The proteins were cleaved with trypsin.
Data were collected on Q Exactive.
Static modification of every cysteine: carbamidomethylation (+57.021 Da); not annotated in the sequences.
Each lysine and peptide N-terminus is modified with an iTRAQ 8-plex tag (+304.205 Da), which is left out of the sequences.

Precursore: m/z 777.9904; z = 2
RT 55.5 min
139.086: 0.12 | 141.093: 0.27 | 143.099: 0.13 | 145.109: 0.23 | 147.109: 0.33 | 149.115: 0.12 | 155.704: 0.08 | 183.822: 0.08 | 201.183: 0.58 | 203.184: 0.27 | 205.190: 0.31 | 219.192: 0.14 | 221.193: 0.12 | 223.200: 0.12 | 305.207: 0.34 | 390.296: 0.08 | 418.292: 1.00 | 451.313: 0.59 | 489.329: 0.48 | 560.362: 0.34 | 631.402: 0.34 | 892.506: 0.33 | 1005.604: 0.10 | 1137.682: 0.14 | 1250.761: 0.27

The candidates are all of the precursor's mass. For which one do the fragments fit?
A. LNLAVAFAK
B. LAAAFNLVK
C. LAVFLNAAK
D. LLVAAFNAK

B, that is, LAAAFNLVK. Count the b and y ions that match: 3 for A, 7 for B, 4 for C and 3 for D.

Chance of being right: 99%
Matched peaks:
451.31: y1 +K
1137.68: y8
418.29: b1 +L
489.33: b2 +A
560.36: b3 +A
631.40: b4 +A
892.51: b6 +FN
390.30: a1
305.21: intact tag